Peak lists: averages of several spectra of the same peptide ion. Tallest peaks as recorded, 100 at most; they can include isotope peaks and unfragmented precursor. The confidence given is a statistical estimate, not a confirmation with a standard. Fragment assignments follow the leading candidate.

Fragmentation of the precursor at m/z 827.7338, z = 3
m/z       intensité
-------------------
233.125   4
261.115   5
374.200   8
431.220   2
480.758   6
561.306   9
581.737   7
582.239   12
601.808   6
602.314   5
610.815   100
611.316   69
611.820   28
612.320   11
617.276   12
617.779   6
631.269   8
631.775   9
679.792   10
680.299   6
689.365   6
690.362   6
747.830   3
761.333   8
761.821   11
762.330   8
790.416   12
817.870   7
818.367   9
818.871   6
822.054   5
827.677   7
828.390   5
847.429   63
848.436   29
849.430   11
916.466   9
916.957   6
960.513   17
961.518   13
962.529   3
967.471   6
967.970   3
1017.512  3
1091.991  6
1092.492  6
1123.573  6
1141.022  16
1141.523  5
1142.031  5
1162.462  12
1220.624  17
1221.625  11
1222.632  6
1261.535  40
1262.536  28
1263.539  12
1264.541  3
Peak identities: 561.306: y4 | 689.365: y5 +Q | 790.416: y6 +T | 847.429: y7 +G | 960.513: y8 +I | 480.758: y8^2+ | 1123.573: y9 +Y | 1220.624: y10 +P | 610.815: y10^2+ | 1141.022: y20^2+ | 1162.462: b11 | 581.737: b11^2+ | 1261.535: b12 +V | 631.269: b12^2+ | 679.792: b13^2+ +P | 761.333: b14^2+ +Y | 817.870: b15^2+ +I | 601.808: y10-H2O^2+ | 822.054: precursor-NH3^3+ | 233.125: PY-CO internal | 261.115: PY internal | 374.200: PYI internal | 431.220: PYIG internal | 602.314: y10-H2O^2+ 13C | 611.316: y10^2+ 13C | 611.820: y10^2+ 13C2 | 612.320: y10^2+ 13C3 | 631.775: b12^2+ 13C | 680.299: b13^2+ 13C | 818.367: b15^2+ 13C | 818.871: b15^2+ 13C2 | 848.436: y7 13C | 849.430: y7 13C2 | 961.518: y8 13C | 962.529: y8 13C2 | 1141.523: y20^2+ 13C | 1142.031: y20^2+ 13C2 | 1221.625: y10 13C | 1222.632: y10 13C2 | 1262.536: b12 13C | 1263.539: b12 13C2 | 1264.541: b12 13C3
Match: SLVYSGDHDMGVPYIGTQSWIR (90%)
Mods: none; Calculated mass: 2480.1794 Da; Cleavages seen: 9 of 21; Residues the ladder does not order: S1-L2, V3-G11, S19-R22

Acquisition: Source organism: Zea mays. The method of fragmentation was CID.